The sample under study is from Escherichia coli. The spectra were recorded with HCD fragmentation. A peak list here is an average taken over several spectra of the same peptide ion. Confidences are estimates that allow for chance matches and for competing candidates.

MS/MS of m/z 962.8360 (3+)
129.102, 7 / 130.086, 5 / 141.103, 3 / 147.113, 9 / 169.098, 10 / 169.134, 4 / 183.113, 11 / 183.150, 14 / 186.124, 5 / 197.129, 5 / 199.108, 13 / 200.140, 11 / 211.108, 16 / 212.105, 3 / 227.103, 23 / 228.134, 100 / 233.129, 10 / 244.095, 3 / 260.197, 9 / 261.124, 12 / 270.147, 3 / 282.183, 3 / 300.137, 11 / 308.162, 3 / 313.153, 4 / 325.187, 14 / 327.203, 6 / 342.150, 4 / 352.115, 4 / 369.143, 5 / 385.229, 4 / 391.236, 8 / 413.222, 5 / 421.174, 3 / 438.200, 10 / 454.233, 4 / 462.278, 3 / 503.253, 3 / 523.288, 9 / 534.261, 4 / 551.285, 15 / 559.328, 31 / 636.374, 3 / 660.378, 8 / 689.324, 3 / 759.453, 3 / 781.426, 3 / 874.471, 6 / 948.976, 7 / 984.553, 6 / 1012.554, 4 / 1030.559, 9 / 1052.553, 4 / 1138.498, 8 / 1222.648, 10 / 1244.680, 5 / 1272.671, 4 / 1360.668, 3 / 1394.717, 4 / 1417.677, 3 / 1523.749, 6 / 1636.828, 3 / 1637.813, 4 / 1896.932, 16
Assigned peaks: 147.113 y1 +K | 260.197 y2 +L | 391.236 y3 +M | 462.278 y4 +A | 559.328 y5 +P | 660.378 y6 +T | 759.453 y7 +V | 1052.553 y10 +GVD(+21.98) | 1222.648 y12 +GI | 1394.717 y14 +GD | 1523.749 y15 +E | 1636.828 y16 +I | 1896.932 y18 +PY | 948.976 y18++ | 228.134 b2 +LN | 327.203 b3 +V | 129.102 y1-H2O | 130.086 y1-NH3 | 211.108 b2-NH3 | 200.140 a2 | 141.103 internal PA-CO | 169.098 internal PA | 169.134 internal VP-CO | 197.129 internal VP | 199.108 internal TP | 212.105 internal NP | 227.103 internal PE | 233.129 internal PY-CO | 244.095 internal EN | 261.124 internal PY | 270.147 internal TPA | 300.137 internal PAM | 325.187 internal NPI | 413.222 internal PAML | 438.200 internal PENP | 454.233 internal ENPI | 503.253 internal PYIE | 551.285 internal PENPI | 1637.813 y16 M+1
Best candidate: LNVPENPIIPYIEGDGIGVDVTPAMLK + a sodium ion in place of a proton (+21.982 Da) (site open) (confidence 99%)
From protein: Isocitrate dehydrogenase [NADP] (icd, P08200) | Residues: 21-47 | Protein's organism: Escherichia coli